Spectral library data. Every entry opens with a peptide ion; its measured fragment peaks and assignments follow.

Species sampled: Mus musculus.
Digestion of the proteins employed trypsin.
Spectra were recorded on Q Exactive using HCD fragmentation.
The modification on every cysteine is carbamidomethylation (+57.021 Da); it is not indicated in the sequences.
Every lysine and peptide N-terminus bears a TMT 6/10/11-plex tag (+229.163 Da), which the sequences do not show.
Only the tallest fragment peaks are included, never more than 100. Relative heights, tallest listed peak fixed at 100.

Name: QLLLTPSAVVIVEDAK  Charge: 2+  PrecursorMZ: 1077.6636
(158.118 3) (167.082 5)[internal-PS-H2O] (173.150 5) (175.156 4) (176.160 7) (185.092 2)[internal-PS]
(186.113 2) (186.153 4) (188.160 7) (199.181 2)[internal-LL-CO] (227.176 2)[internal-LL] (229.166 1)
(230.171 64)[tag ion] (238.119 5)[internal-PSA-H2O] (247.197 10) (248.181 2) (256.130 6)[internal-PSA] (326.171 6)
(327.203 4) (330.234 29)[a1] (355.198 10)[internal-PSAV] (358.229 100)[b1] (376.276 21)[y1] (436.256 2)
(438.236 2) (443.319 16)[a2] (447.314 70)[y2] (454.265 6)[internal-PSAVV] (456.246 2) (470.329 2)
(471.314 88)[b2] (471.349 1) (551.319 1) (555.315 2) (556.403 13)[a3] (562.341 14)[y3]
(567.347 4)[internal-PSAVVI] (584.398 94)[b3] (669.486 6)[a4] (673.373 2)[y4-H2O] (691.383 10)[y4] (697.482 51)[b4]
(754.496 8) (770.534 4)[a5] (780.519 6)[b5-H2O] (790.452 11)[y5] (798.530 29)[b5] (826.455 1)
(903.536 8)[y6] (1002.604 4)[y7] (1053.647 2)[b8] (1102.667 2) (1152.718 2)[b9] (1172.706 2)[y9]
(1251.787 2)[b10] (1338.784 2)[y11-H2O] (1356.797 14)[y11] (1357.798 14)[y11 13C] (1457.837 3)[y12] (1458.849 6)
(1570.918 3)[y13] (1685.009 1)
Confidence: almost certain